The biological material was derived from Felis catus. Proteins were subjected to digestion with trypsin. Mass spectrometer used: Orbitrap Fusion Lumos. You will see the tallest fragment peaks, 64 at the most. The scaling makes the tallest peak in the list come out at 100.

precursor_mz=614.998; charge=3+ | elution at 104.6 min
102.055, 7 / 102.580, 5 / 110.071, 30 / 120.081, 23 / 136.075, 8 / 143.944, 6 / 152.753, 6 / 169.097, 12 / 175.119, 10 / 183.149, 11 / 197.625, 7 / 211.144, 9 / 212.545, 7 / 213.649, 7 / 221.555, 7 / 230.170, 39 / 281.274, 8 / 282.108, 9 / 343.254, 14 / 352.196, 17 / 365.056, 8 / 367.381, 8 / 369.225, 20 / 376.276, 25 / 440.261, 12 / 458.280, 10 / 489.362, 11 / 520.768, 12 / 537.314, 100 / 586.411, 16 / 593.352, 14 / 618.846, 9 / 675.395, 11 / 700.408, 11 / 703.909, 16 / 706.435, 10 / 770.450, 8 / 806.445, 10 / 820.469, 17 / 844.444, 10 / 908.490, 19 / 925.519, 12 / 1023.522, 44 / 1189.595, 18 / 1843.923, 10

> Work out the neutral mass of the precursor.
Neutral mass = 3 × (m/z − 1.00728) = 1841.972 Da.

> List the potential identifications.
[TMT6plex]-IYSLSDDPSVPAPPR
Confidence: near certain

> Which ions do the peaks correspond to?
  175.119 y1
  369.225 y3
  440.261 y4
  537.314 y5
  820.469 y8
  343.254 b1
  593.352 b3
  706.435 b4
  908.490 b6
  1023.522 b7
  352.196 y3-NH3
  1189.595 b9-H2O
  169.097 internal-PA
  136.075 immonium Y
  230.170 whole tag

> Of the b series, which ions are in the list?
b1, b3, b4, b6 and b7.

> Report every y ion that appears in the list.
y1, y3, y4, y5 and y8.